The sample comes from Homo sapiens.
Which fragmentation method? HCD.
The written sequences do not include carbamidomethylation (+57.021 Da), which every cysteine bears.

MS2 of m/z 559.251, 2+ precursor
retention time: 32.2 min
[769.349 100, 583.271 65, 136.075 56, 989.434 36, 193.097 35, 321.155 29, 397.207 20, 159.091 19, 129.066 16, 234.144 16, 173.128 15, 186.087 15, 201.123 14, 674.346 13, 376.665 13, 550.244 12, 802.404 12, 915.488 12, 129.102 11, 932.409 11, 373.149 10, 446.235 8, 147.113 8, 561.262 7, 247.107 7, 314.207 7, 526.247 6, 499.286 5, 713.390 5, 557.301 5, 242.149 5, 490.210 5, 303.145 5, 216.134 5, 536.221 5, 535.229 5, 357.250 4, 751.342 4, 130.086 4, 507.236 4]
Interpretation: GAGYWGEYSK - secure
PTMs: none
Monoisotopic mass: 1116.4876 Da
From protein: Sphingomyelin phosphodiesterase (SMPD1, P17405)
Position in protein: 242-251
Organism: Homo sapiens
Neutral mass: 1116.487 Da
Fragment annotation:
129.066,b2
129.102,y1-H2O
130.086,y1-NH3
136.075,imm(Y)
147.113,y1
159.091,imm(W)
186.087,b3
216.134,y2-H2O
234.144,y2
373.149,int. WGE
376.665,y6-NH3(2+)
397.207,y3
507.236,a5
526.247,y4
535.229,b5
550.244,p-H2O(2+)
583.271,y5
751.342,y6-H2O
769.349,y6
932.409,y7
989.434,y8